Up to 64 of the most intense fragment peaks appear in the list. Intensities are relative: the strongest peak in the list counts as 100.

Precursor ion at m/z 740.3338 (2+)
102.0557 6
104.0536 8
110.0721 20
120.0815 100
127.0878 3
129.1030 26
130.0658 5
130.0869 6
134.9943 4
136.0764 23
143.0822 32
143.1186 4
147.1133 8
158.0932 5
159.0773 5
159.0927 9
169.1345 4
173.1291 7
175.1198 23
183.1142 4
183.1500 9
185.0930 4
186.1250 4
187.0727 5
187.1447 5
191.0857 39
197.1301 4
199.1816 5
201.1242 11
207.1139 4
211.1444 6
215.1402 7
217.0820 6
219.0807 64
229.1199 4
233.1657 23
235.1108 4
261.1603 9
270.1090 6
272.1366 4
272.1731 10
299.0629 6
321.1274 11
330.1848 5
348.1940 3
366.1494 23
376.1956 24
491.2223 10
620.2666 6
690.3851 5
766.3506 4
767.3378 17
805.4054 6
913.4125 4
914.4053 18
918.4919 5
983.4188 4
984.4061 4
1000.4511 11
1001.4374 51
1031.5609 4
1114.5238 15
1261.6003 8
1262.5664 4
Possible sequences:
- SMFISFFEN(+0.98)SNR (98%)
Modified residues: deamidation on N9
Calculated monoisotopic mass: 1478.6500 Da
Matched intensity: 64%
Bond coverage: 9 of 11
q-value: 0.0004
Observed mass: 1478.653 Da
Order taken from the database: S1-M2, S10-N11
Peak labels: 175.1198 [y1], 376.1956 [y3], 491.2223 [y4], 620.2666 [y5], 767.3378 [y6], 914.4053 [y7], 1001.4374 [y8], 1114.5238 [y9], 1261.6003 [y10], 219.0807 [b2], 366.1494 [b3], 158.0932 [y1-NH3], 272.1366 [y2-NH3], 983.4188 [y8-H2O], 984.4061 [y8-NH3], 191.0857 [a2], 173.1291 [int(IS-CO)], 183.1142 [int(IS-H2O)], 201.1242 [int(IS)], 207.1139 [int(SF-CO)], 233.1657 [int(FI-CO)], 235.1108 [int(SF)], 261.1603 [int(FI)], 330.1848 [int(FIS-H2O)], 348.1940 [int(FIS)], 102.0557 [imm E], 104.0536 [imm M], 120.0815 [imm F]

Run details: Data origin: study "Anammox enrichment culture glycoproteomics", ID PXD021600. Species in the dataset: Candidatus Kuenenia stuttgartensis and Candidatus Brocadia sapporoensis. Experimental condition: material: enrichment culture biomass. Proteins were subjected to digestion with trypsin. Data were collected with HCD fragmentation on Q Exactive.